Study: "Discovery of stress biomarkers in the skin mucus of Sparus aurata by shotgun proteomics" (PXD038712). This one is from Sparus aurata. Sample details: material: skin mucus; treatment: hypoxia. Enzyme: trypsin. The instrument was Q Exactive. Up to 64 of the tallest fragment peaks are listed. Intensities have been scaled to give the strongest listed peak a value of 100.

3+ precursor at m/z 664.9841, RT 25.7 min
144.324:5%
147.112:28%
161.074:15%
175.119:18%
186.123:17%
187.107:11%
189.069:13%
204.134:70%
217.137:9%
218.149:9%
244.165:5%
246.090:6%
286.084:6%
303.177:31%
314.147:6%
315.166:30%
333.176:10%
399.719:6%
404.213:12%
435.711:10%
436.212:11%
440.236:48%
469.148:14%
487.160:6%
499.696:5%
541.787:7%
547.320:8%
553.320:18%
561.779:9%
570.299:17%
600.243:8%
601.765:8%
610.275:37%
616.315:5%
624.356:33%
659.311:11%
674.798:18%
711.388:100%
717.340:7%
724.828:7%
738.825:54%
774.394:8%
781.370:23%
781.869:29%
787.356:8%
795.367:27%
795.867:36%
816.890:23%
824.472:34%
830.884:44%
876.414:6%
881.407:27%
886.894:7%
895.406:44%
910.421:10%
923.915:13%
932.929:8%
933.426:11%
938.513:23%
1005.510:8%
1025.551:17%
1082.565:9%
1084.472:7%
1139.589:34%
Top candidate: AQENRRDFSDEQLAEGK (firm)
Molecular formula: C81H129N27O32; Theoretical neutral mass: 1991.9297 Da; Precursor error: +0.4 ppm; Explained intensity: 42%; Neutral mass: 1991.930 Da; Residues the ladder does not order: A1-D7, F8-D10
Peaks accounted for: 147.112 = y1+ +K, 204.134 = y2+ +G, 333.176 = y3+ +E, 404.213 = y4+ +A, 774.394 = y7+ +EQL, 435.711 = b7++, 610.275 = b10++ +FSD, 674.798 = b11++ +E, 738.825 = b12++ +Q, 795.367 = b13++ +L, 830.884 = b14++ +A, 895.406 = b15++ +E, 923.915 = b16++ +G, 186.123 = y2-H2O+, 187.107 = y2-NH3+, 315.166 = y3-H2O+, 436.212 = y8-H2O++, 601.765 = b10-NH3++, 886.894 = b15-NH3++, 659.311 = prec-NH3+++, 795.867 = b13++ iso1
Probable co-eluting peptide: GMGGSNLSAIHQR (2+, m/z 664.33): 175.119 = y1+, 189.069 = b2+, 246.090 = b3+, 303.177 = y2+, 440.236 = y3+, 553.320 = y4+, 624.356 = y5+, 711.388 = y6+, 824.472 = y7+, 938.513 = y8+, 1025.551 = y9+, 1082.565 = y10+, 1139.589 = y11+